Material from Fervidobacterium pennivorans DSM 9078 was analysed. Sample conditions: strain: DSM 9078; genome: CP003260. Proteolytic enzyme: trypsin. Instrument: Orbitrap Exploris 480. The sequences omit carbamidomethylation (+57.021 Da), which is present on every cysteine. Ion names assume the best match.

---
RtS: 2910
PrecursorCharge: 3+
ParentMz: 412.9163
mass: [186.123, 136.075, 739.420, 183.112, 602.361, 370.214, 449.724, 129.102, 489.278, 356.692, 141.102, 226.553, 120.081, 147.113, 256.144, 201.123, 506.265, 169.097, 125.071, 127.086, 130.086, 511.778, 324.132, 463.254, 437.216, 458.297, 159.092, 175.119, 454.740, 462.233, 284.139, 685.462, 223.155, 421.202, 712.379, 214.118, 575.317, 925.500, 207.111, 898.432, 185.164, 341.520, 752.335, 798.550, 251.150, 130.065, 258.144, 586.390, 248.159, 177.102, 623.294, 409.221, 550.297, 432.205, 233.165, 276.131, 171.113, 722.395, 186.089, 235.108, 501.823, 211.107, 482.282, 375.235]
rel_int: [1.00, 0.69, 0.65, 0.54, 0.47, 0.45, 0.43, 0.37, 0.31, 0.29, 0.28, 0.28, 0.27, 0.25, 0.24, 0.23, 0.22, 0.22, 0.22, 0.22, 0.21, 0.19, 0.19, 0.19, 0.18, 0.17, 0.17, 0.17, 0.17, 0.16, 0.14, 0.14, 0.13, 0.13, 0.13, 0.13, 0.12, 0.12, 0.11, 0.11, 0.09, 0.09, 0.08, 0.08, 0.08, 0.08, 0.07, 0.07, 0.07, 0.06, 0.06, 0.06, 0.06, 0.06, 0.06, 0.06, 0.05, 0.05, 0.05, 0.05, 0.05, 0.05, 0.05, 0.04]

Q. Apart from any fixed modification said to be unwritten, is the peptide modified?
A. No modifications to list.

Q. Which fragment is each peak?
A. 136.075 imm. Y, 129.102 y1-H2O, 120.081 imm. F, 147.113 y1, 130.086 y1-NH3, 458.297 y4, 685.462 y6, 207.111 a2, 798.550 y7, 586.390 y5, 248.159 y2, 235.108 b2, 501.823 y9²⁺

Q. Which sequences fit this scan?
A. YAGFIVKPITK
Match confidence: near certain
Another precursor seems to contribute: NVPWHINSIR (3+), giving 175.119 y1, 214.118 b2, 375.235 y3, 489.278 y4, 602.361 y5, 739.420 y6, 925.500 y7